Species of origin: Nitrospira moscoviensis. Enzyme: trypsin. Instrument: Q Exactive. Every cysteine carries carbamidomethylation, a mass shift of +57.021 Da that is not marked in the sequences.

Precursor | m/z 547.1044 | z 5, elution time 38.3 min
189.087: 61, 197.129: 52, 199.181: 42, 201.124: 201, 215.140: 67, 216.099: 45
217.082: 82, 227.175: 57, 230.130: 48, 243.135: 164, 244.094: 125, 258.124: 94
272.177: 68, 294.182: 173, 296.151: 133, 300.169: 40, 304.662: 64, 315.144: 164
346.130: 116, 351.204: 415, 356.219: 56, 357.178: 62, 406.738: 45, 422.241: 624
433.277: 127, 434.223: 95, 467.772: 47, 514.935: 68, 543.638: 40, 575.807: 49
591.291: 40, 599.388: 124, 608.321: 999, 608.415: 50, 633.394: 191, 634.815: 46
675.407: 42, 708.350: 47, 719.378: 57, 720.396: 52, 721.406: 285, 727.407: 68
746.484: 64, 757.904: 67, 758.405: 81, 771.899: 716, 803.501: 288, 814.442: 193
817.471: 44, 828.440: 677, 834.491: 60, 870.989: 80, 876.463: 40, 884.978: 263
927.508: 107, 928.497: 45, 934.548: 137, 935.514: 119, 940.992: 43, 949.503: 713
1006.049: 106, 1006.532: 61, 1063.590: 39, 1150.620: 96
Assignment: TKRPESLTSREQEILELIWAGFK, probability 90%
Calculated mass: 2730.4705 Da | Intensity explained: 71% | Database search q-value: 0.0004 | Protein match: Transcriptional regulator, LuxR family (NITMOv2_4457, A0A0K2GIR6) | Neutral mass: 2730.486 Da
Marked peaks: internal TS (189.09) | internal LT-H2O (197.13) | internal IL-CO (199.18) | internal SL (201.12) | internal LT (215.14) | internal ES (217.08) | internal IL (227.18) | internal WA-CO (230.13) | internal EI (243.14) | internal WA (258.12) | internal IW-CO (272.18) | y2 (294.18) | y5-NH3 2+ (296.15) | internal IW (300.17) | y5 2+ (304.66) | internal WAG (315.14) | y3 (351.20) | internal EIL (356.22) | b7 2+ (406.74) | y4 (422.24) | b13 3+ (514.94) | y5-NH3 (591.29) | y5 (608.32) | y6 (721.41) | b13 2+ (771.90) | y7-NH3 (817.47) | b14 2+ (828.44) | y7 (834.49) | b15-NH3 2+ (876.46) | b15 2+ (884.98) | b16-NH3 2+ (940.99) | b16 2+ (949.50) | b17 2+ (1006.05)